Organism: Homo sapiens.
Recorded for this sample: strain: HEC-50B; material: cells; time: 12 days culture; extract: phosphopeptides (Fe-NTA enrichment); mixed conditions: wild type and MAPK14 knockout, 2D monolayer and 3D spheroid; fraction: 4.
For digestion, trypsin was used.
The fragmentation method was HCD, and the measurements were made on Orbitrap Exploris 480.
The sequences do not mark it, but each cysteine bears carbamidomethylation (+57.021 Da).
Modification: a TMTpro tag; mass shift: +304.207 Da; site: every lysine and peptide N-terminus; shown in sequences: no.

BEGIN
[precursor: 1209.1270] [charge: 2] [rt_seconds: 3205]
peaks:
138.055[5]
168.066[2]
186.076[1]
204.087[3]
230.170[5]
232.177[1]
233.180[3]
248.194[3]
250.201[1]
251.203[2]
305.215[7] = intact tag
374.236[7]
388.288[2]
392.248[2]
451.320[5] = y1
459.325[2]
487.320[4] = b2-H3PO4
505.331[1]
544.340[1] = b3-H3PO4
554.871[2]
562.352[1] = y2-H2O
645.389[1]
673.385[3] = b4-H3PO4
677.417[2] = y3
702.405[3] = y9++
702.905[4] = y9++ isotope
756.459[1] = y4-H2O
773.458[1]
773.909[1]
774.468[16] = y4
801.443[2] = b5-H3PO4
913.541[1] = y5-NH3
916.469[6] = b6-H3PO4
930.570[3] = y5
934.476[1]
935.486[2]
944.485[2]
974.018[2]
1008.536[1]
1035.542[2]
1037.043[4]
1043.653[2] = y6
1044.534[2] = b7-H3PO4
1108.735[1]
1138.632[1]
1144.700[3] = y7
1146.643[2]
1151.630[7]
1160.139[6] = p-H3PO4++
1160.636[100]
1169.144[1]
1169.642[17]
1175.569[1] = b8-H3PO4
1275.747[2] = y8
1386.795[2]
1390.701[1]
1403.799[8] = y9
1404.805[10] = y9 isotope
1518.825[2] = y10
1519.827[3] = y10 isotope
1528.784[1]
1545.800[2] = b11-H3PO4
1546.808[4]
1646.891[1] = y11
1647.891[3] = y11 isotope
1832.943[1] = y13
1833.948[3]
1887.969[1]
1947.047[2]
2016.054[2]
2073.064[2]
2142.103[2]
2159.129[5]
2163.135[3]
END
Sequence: S(+79.97)LGEQDQMTLRPPEK - 0.99
Modified residues: phosphorylation on S1
Error: +3.1 ppm
From protein: Nestin (NES, P48681)
Observed mass: 2416.239 Da
Order taken from the database: S1-L2, G3-E4, P13-E14